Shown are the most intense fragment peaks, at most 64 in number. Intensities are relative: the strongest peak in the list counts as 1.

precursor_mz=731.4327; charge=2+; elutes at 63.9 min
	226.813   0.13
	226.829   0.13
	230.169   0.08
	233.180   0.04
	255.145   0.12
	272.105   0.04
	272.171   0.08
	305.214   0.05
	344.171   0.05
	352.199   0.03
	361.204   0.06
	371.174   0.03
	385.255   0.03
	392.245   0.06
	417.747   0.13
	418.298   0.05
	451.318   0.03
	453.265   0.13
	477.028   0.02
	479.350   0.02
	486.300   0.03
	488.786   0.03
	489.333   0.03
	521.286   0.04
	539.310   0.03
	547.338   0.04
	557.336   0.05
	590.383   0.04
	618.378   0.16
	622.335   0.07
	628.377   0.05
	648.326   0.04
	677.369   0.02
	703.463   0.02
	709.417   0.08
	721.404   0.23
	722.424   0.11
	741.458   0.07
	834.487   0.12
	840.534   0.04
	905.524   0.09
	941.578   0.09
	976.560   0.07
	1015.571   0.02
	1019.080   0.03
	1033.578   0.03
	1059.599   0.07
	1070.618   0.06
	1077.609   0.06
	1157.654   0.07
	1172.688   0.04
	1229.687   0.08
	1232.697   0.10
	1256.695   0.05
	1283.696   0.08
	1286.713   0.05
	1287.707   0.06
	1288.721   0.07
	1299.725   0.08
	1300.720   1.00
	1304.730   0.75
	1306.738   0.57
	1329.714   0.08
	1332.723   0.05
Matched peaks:
b4: 721.404
b5: 834.487
y2-NH3: 255.145
p-H2O++: 722.424
b6: 905.524
y9: 941.578
y2: 272.171
b3: 622.335
b8-H2O: 1059.599
b7: 976.560
y7: 741.458
b1: 392.245
y10: 1070.618
b8: 1077.609
tag ion: 305.214
y5: 557.336
y6: 628.377
b2: 521.286
y8: 840.534
b9-H2O: 1172.688
y4: 486.300
y3: 385.255
Best hit: (tmtpro)-SETVIAATLPR, probability 99%
Mods: a TMTpro tag on the N-terminus; Chemical formula: C58[13C]7H113N15[15N]2O20; Theoretical neutral mass: 1460.8523 Da; Matched intensity: 26%; Bond coverage: 9 of 10; Protein match: Hydroxymethylbilane synthase (hemC, Q6MHU0); Taxon: Bdellovibrio bacteriovorus; Order not shown by the fragments: P10-R11

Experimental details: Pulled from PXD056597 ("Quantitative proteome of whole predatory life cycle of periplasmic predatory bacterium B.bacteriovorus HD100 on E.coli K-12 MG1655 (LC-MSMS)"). Organism: Bdellovibrio bacteriovorus HD100. Recorded for this sample: strain: HD100 and K-12 MG1655; material: cell pellet; genotype: wild type; medium: Ca/HEPES buffer. Proteins were proteolysed with trypsin. The instrument used was Orbitrap Fusion Lumos.